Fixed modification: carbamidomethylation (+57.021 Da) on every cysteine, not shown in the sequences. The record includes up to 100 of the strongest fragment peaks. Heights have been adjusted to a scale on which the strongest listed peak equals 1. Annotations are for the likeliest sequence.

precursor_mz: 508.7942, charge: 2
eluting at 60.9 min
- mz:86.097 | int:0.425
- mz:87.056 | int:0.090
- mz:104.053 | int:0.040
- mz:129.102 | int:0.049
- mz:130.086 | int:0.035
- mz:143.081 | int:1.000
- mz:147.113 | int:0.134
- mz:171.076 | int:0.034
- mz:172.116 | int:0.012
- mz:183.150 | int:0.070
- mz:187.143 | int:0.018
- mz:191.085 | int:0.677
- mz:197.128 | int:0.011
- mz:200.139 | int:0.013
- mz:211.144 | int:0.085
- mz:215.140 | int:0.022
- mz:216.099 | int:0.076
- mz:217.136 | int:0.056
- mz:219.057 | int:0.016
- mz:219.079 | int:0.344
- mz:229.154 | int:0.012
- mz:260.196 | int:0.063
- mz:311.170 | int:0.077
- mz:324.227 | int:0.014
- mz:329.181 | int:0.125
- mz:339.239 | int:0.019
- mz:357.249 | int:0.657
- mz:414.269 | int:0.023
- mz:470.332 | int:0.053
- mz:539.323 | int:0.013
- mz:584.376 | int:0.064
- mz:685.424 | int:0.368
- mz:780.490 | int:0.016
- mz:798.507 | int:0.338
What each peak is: {"147.113": "y1 +K", "260.196": "y2 +L", "357.249": "y3 +P", "470.332": "y4 +L", "584.376": "y5 +N", "685.424": "y6 +T", "798.507": "y7 +I", "219.079": "b2 +SM", "129.102": "y1-H2O", "130.086": "y1-NH3", "339.239": "y3-H2O", "780.490": "y7-H2O", "191.085": "a2", "183.150": "int(LP-CO)", "187.143": "int(IT-CO)", "197.128": "int(IT-H2O)", "211.144": "int(LP)", "215.140": "int(IT)", "216.099": "int(TN)", "311.170": "int(ITN-H2O)", "324.227": "int(LPL)", "329.181": "int(ITN)", "86.097": "imm L/I", "87.056": "imm N", "104.053": "imm M"}
Possible peptides:
* SMITNLPLK | 99%
Mods: none
Elemental formula: C45H81N11O13S
Calculated monoisotopic mass: 1015.5736 Da
Precursor error: +0.2 ppm
Share of listed intensity explained: 77%
Bonds covered: 7 of 8
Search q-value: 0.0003
Species: Dreissena polymorpha
Neutral mass: 1015.574 Da

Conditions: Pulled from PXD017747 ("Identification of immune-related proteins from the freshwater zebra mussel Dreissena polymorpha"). The biological source of the sample is Dreissena polymorpha. The protein sample was treated with trypsin for digestion. MS/MS acquired on Q Exactive HF.